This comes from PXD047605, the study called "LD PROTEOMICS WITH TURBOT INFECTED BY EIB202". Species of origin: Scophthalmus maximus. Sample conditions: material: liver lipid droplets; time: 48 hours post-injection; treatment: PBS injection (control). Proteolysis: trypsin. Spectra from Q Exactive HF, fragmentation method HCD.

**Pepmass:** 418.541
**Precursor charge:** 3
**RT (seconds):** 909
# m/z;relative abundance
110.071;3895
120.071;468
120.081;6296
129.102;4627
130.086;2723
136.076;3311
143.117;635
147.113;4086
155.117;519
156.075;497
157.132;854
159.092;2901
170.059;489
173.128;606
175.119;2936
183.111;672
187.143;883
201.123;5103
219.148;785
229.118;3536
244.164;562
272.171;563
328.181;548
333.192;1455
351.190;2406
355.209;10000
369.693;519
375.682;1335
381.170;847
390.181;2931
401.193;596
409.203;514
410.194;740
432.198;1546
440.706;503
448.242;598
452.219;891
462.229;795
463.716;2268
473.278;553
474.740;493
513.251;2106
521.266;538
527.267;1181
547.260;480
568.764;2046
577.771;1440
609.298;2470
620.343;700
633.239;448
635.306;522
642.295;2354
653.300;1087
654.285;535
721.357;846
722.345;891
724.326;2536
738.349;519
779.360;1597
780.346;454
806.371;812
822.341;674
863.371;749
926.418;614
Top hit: VEVFHDGHWK - very strong, 99%
Modified residues: none
Molecular formula: C59H80N16O15
Cleavages seen: 8 of 9
Observed mass: 1252.601 Da
Order taken from the database: G7-H8
Peak labels: 110.071 = H immonium, 120.081 = F immonium, 129.102 = y1-18, 130.086 = y1-17, 147.113 = y1, 159.092 = W immonium, 201.123 = a2, 229.118 = b2, 328.181 = b3, 333.192 = y2, 390.181 = y6^2+, 463.716 = y7^2+, 513.251 = y8^2+, 527.267 = y4, 568.764 = y9-18^2+, 577.771 = y9^2+, 642.295 = y5, 779.360 = y6, 926.418 = y7